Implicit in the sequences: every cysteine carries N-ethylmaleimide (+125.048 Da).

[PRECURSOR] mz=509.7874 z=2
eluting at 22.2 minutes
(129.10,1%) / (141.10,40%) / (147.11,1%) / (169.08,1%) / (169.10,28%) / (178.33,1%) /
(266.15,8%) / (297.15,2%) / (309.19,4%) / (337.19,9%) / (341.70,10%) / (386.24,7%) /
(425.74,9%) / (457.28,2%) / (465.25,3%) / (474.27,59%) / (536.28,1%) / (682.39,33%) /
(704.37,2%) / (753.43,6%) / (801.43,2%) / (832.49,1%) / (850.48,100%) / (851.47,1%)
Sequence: APPAPQAPAAK
Match confidence: 99%
PTMs: none
Calculated monoisotopic mass: 1017.5607 Da
Neutral mass: 1017.560 Da
Ions assigned: y1-H2O = 129.10; a2 = 141.10; y1 = 147.11; b2 = 169.10; b3 = 266.15; internal APQ = 297.15; a4 = 309.19; b4 = 337.19; y7 2+ = 341.70; y4 = 386.24; y9 2+ = 425.74; y5 = 457.28; internal PAPQA = 465.25; y10 2+ = 474.27; internal PQAPAA = 536.28; y7 = 682.39; y8 = 753.43; b9 = 801.43; y9 = 850.48

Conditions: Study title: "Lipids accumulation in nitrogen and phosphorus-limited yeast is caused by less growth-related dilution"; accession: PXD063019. Species listed for the study: Yarrowia lipolytica and Rhodotorula toruloides. Sample details: strain: IFO0880; material: cells; method: label-free data-dependent acquisition, Orbitrap Fusion Lumos. Peptides were produced with trypsin as the protease. Which fragmentation method? HCD.